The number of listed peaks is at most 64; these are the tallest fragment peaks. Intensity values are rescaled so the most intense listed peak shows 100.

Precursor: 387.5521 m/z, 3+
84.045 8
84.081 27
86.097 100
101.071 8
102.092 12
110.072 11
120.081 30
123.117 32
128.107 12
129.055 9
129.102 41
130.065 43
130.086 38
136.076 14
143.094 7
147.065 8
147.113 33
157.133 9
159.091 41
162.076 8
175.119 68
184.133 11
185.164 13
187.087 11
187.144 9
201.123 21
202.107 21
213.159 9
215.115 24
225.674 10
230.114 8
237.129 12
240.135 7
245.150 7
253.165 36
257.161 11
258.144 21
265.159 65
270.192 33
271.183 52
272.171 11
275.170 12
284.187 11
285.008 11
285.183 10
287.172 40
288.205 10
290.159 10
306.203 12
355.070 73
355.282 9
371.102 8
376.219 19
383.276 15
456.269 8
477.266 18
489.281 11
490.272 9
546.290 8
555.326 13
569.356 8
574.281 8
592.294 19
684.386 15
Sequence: LRIWDTTQK (0.99)
Mods: none
Molecular formula: C52H85N15O15
Monoisotopic mass: 1159.6350 Da
Share of listed intensity explained: 41%
Cleavages seen: 7 of 8
Observed mass: 1159.634 Da
Order not fixed by the main ion series: L1-R2
Assignments: 84.045 [imm Q-NH3], 84.081 [imm K-NH3], 86.097 [imm L/I], 101.071 [imm Q], 129.102 [y1-H2O], 130.086 [y1-NH3], 147.113 [y1], 159.091 [imm W], 253.165 [b2-NH3], 257.161 [y2-H2O], 258.144 [y2-NH3], 270.192 [b2], 275.170 [y2], 285.183 [b4 2+], 355.282 [a3], 376.219 [y3], 383.276 [b3], 456.269 [internal RIW], 477.266 [y4], 569.356 [b4], 574.281 [y5-H2O], 592.294 [y5], 684.386 [b5]

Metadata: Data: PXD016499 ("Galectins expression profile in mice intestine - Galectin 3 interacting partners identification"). Sample: Mus musculus. Conditions of this sample: strain: C57BL/6; material: jejunum enterocytes. Digestion protease: trypsin. Fragmentation: HCD.